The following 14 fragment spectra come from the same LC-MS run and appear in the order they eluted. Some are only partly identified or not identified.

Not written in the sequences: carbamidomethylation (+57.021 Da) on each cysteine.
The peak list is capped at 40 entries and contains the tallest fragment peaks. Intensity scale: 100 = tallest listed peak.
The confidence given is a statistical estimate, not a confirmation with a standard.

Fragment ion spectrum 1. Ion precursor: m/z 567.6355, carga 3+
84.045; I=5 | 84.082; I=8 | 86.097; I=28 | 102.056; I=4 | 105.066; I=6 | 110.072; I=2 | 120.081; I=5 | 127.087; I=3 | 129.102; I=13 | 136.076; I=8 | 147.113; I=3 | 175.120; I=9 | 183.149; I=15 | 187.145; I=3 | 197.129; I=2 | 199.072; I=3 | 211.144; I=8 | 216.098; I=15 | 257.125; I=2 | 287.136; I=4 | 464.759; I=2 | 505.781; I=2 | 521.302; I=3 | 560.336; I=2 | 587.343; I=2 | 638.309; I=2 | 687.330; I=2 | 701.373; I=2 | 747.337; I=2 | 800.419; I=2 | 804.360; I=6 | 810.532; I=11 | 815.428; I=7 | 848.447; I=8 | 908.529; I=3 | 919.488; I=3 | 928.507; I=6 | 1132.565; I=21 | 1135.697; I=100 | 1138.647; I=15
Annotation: nothing assigned
Sequences that fit: no peptide assigned

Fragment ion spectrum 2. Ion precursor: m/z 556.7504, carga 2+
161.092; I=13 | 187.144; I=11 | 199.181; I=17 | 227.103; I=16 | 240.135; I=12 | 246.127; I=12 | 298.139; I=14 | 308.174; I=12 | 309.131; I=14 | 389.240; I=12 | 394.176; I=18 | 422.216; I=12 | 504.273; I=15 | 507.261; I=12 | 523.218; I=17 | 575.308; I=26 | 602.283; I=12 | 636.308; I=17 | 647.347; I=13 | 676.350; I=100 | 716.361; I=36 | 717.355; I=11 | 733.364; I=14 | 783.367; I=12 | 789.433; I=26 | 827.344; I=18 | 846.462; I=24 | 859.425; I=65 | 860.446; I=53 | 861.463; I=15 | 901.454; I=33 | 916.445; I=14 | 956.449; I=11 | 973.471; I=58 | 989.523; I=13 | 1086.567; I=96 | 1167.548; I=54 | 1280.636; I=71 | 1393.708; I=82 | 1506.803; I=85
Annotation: 394.18 y3 +SCK, 507.26 y4 +L, 636.31 y5 +E, 783.37 y6 +F
Sequences that fit:
#1 EAEFELSCK: very likely, 90%

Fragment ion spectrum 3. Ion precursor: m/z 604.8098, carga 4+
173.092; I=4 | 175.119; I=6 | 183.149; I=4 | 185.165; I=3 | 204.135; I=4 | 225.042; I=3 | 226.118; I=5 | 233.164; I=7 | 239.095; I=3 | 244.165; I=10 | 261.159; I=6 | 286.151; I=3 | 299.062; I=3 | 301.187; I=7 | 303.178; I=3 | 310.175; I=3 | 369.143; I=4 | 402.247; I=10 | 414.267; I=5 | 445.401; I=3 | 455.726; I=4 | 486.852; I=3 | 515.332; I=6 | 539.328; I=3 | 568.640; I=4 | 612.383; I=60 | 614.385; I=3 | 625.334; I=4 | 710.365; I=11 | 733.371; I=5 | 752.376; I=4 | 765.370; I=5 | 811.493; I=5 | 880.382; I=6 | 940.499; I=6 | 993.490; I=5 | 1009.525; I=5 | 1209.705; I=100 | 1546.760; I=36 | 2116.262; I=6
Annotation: 175.12 y1 +R, 303.18 y2 +Q, 402.25 y3 +V, 515.33 y4 +L, 612.38 y5 +P, 261.16 b2 +LF, 286.15 y2-NH3, 233.16 a2
Sequences that fit:
#1 LFNPPKKDM[Oxidation]TDDVTGEPLVQR: very likely, 90%

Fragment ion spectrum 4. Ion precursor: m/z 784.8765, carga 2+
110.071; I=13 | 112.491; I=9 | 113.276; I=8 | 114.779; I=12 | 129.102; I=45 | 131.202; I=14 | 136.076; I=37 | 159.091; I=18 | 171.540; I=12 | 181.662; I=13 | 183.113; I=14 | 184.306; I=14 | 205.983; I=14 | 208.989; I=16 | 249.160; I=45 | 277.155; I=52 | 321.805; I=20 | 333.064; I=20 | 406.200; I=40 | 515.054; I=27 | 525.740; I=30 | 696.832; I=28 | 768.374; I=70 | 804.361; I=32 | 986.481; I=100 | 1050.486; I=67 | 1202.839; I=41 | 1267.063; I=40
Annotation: 1050.49 y9, 525.74 y9++, 277.16 b2 +LY, 406.20 b3 +E, 129.10 y1-H2O, 986.48 y9-CH4SO, 249.16 a2, 136.08 imm Y
Sequences that fit:
#1 LYELPQDM[Oxidation]SELSK: very likely, 90%

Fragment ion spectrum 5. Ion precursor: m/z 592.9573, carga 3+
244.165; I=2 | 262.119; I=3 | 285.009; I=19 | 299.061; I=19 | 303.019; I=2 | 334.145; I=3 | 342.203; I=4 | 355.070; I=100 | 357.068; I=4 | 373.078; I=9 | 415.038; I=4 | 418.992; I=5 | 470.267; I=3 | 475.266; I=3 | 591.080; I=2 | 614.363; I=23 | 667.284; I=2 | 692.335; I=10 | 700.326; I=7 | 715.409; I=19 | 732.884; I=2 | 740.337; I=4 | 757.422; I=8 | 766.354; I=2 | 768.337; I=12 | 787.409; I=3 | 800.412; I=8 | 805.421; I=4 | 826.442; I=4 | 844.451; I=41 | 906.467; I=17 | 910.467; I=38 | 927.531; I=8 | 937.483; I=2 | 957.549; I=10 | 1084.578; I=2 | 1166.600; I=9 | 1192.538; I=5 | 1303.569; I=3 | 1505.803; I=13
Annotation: 700.33 y5, 910.47 y7 +PL, 768.34 b7, 740.34 a7
Sequences that fit:
#1 TPDYPGHVPLYNFEK: toss-up, 60%
Further peaks fit a co-eluting peptide: DLIETPLQTR, charge 2, m/z 593.33; its peaks: 342.20 b3, 614.36 y5, 715.41 y6, 844.45 y7

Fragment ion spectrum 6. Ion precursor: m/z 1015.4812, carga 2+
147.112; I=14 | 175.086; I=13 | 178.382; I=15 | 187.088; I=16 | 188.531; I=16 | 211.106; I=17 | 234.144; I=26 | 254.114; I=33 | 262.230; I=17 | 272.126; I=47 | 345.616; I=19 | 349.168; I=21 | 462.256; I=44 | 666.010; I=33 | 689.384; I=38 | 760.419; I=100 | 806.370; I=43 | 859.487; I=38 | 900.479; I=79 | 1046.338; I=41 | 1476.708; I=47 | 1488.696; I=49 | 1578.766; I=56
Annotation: 147.11 y1 +K, 234.14 y2 +S, 349.17 y3 +D, 462.26 y4 +I, 689.38 y6 +NL, 760.42 y7 +A, 859.49 y8 +V, 1476.71 y14, 272.13 b3-H2O
Sequences that fit:
#1 STTYTATNDESVANLIDSK: very likely, 90%

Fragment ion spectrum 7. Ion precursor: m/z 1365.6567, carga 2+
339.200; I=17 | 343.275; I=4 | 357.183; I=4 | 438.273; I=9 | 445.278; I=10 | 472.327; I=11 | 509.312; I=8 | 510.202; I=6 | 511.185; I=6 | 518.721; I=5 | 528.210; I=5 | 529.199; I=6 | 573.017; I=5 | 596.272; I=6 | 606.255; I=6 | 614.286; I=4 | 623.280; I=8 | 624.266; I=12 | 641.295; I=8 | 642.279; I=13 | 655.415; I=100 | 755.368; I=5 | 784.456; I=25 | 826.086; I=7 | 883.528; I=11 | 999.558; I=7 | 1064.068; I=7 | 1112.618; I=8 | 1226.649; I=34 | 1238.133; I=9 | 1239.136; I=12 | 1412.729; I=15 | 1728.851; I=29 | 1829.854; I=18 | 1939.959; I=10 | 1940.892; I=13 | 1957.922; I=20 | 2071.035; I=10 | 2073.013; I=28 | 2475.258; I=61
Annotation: 445.28 y4, 655.42 y6 +PL, 784.46 y7 +E, 883.53 y8 +V, 1226.65 y11 +NND, 1412.73 y13 +SV, 1728.85 y16 +SND, 1829.85 y17 +T, 1940.89 y18-H2O, 528.21 b6-H2O, 529.20 b6-NH3, 641.30 b7-H2O, 642.28 b7-NH3, 755.37 b8-NH3, 438.27 int PLQV, 509.31 int PLQVA
Sequences that fit:
#1 GADNSTLIETSNDSVNNDVEPLQVAK: very likely, 90%

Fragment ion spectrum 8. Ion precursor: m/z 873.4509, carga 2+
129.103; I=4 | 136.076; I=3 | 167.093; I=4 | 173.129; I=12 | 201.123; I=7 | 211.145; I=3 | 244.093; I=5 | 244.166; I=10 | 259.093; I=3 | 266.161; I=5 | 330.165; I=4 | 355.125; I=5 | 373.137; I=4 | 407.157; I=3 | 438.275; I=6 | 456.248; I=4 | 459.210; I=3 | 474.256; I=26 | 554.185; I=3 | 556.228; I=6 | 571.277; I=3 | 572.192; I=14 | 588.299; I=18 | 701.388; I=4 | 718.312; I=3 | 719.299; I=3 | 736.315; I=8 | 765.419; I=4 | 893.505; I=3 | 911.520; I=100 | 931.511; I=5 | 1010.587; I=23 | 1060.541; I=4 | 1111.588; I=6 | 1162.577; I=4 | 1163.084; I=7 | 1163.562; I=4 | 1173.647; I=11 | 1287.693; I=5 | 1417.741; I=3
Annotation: 474.26 y4, 588.30 y5 +N, 701.39 y6 +I, 911.52 y8 +PL, 1010.59 y9 +V, 1173.65 y10 +Y, 1287.69 y11 +N, 201.12 b2 +SL, 330.17 b3 +E, 459.21 b4 +E, 736.32 b6 +NY, 129.10 y1-H2O, 456.25 y4-H2O, 571.28 y5-NH3, 893.51 y8-H2O, 556.23 b5-NH3, 173.13 a2, 211.15 int PL, 244.09 int EN, 259.09 int EE, 355.13 int EEN-H2O, 373.14 int EEN, 407.16 int ENY, 136.08 imm Y
Sequences that fit:
#1 SLEENYVPLINPTEK: near certain, 99%

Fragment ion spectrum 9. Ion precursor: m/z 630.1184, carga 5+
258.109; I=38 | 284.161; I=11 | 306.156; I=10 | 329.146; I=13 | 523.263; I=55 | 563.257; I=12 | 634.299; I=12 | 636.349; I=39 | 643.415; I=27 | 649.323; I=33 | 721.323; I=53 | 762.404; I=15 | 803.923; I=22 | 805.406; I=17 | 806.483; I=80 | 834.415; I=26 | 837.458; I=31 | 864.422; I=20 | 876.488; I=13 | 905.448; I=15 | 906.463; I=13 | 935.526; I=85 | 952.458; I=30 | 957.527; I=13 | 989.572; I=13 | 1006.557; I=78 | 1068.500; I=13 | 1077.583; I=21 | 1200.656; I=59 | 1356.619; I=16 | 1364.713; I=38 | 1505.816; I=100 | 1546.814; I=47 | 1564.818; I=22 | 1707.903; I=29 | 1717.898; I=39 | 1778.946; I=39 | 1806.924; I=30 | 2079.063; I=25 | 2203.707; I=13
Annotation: 563.26 y4, 634.30 y5 +A, 721.32 y6 +S, 834.42 y7 +L, 905.45 y8 +A, 1068.50 y9 +Y, 1364.71 b12, 1564.82 b14 +VT, 2079.06 b20, 1546.81 b14-H2O
Sequences that fit:
#1 KSFKGHSHIVQDVTISADGAYALSASWDR: very likely, 90%

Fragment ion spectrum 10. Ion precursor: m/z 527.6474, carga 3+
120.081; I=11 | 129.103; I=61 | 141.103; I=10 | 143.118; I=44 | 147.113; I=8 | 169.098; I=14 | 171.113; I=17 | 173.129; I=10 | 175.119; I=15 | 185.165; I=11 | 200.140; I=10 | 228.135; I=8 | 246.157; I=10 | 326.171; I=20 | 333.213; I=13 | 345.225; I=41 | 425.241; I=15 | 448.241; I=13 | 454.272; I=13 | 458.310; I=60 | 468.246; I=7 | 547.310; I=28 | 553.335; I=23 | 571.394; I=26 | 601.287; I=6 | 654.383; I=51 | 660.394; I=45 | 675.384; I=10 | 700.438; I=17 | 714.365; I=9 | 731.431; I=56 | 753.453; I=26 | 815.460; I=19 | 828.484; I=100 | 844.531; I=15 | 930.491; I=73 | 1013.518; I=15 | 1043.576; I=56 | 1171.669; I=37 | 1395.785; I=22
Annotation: 147.11 y1 +K, 333.21 y3 +SV, 448.24 y4 +D, 547.31 y5 +V, 660.39 y6 +I, 731.43 y7 +A, 828.48 y8 +P, 654.38 b6, 753.45 b7 +V, 129.10 y1-H2O, 173.13 a2, 326.17 int PLD, 425.24 int PLDV
Sequences that fit:
#1 SIKPLDVPAIVDSVK: near certain, 99%
Further peaks fit a co-eluting peptide: AVELKIDDELLVAR, charge 3, m/z 528.64; its peaks: 171.11 b2, 175.12 y1, 246.16 y2, 345.23 y3, 458.31 y4, 571.39 y5, 700.44 y6, 815.46 y7, 930.49 y8, 1013.52 b9, 1043.58 y9, 1171.67 y10

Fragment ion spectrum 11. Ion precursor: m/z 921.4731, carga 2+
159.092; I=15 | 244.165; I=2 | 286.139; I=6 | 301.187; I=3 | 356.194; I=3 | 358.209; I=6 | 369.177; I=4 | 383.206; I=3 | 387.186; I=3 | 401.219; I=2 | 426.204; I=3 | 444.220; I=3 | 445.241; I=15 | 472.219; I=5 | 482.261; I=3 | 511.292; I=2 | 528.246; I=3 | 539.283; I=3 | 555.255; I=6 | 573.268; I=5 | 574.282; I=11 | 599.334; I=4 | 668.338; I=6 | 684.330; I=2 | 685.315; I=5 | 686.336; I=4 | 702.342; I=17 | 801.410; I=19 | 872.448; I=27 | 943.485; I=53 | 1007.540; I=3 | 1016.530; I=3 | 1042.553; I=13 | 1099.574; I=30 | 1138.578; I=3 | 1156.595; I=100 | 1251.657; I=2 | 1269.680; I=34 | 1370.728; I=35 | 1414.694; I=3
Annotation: 244.17 y2 +PK, 301.19 y3 +G, 358.21 y4 +G, 445.24 y5 +S, 574.28 y6 +E, 702.34 y7 +Q, 801.41 y8 +V, 872.45 y9 +A, 943.49 y10 +A, 1042.55 y11 +V, 1099.57 y12 +G, 1156.60 y13 +G, 1269.68 y14 +L, 1370.73 y15 +T, 286.14 b3 +GDL, 472.22 b4 +W, 573.27 b5 +T, 684.33 y7-H2O, 685.32 y7-NH3, 1138.58 y13-H2O, 555.26 b5-H2O, 668.34 b6-H2O, 383.21 int LWT-H2O, 401.22 int LWT, 159.09 imm W
Sequences that fit:
#1 GDLWTLGGVAAVQESGGPK: near certain, 99%

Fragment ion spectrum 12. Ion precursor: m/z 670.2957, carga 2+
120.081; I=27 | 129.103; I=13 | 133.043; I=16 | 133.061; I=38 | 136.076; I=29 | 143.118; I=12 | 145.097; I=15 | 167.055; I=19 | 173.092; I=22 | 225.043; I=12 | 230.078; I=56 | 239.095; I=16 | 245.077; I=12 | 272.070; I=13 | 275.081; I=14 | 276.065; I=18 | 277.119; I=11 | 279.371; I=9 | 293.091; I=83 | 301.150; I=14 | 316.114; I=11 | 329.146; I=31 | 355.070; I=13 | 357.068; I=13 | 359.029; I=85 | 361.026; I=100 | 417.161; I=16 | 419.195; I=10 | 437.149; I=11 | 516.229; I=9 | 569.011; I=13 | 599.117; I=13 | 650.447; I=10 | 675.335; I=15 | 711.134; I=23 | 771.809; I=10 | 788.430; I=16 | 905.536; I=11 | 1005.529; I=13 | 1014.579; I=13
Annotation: 133.06 y1 +N, 293.09 y2 +C, 173.09 b2 +TA, 417.16 b4 +ED, 516.23 b5 +V, 275.08 y2-H2O, 276.07 y2-NH3, 145.10 a2, 316.11 int AED, 419.20 int AAFE, 437.15 int FEC, 120.08 imm F, 133.04 imm C(cam)
Sequences that fit:
#1 TAEDVIAAFECN: very likely, 90%

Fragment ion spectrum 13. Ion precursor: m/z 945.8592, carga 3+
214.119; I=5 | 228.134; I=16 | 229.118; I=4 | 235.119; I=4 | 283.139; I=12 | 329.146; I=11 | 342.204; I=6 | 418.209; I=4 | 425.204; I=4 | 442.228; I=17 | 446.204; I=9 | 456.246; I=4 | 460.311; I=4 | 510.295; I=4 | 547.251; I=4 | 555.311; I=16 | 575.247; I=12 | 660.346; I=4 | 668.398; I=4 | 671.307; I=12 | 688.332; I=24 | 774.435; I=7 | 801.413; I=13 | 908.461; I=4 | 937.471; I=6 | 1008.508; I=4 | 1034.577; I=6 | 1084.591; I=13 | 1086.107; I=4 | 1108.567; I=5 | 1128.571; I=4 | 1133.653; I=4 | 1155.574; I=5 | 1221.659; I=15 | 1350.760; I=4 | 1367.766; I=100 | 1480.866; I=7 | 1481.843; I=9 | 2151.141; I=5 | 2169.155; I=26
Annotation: 460.31 y4, 774.44 y7 +AQD, 1034.58 y9 +FI, 1133.65 y10 +V, 1367.77 y12 +PH, 1480.87 y13 +I, 1084.59 y19++, 228.13 b2 +IN, 442.23 b4 +VD, 555.31 b5 +L, 668.40 b6 +I, 2151.14 y19-NH3, 425.20 b4-NH3, 214.12 int NV, 229.12 int DL, 235.12 int PH, 283.14 int PAN, 329.15 int NVD, 342.20 int DLI, 446.20 int PANY, 575.25 int PANYE, 688.33 int PANYEL
Sequences that fit:
#1 INVDLIPANYELIPHVFIAQDSLIK: very likely, 90%

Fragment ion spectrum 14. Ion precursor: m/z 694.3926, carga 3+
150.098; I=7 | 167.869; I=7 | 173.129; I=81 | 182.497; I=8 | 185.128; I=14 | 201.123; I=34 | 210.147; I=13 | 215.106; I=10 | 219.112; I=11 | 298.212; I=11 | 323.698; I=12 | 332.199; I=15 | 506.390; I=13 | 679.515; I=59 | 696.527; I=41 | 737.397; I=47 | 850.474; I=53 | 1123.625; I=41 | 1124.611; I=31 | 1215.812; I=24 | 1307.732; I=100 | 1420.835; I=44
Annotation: 737.40 y6, 850.47 y7 +I, 1123.63 y10 +SSV, 1307.73 y12 +AL, 1420.84 y13 +I, 201.12 b2 +TV, 173.13 a2, 185.13 int AI, 219.11 int FA, 298.21 int AII, 332.20 int FAI
Sequences that fit:
#1 TVEFAIIALSSVIGTEFRK: very likely, 90%

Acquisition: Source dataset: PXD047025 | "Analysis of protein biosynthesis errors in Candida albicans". Taxonomy: Candida albicans. The study develops mass spectrometry and bioinformatics pipelines to detect low-level amino acid misincorporation across the Candida albicans proteome. It compares a wild-type strain with an engineered strain that misincorporates leucine at high levels at CUG codons. Each lysate was split into 8 gel fractions, and the fractions were reinjected using exclusion lists. Glass-bead lysis, then 12% SDS-PAGE with 8 gel fractions per lane and in-gel tryptic digestion. C18 nanoLC with a 92 min gradient on a Q Exactive, DDA top-10 HCD. Reinjections used exclusion lists of the most abundant peptides. Recorded for this sample: strain: T0; genotype: wild type; material: cells; medium: YPD; time: exponential phase (OD 1.0-1.5). The protease here was trypsin. Data acquired on Q Exactive.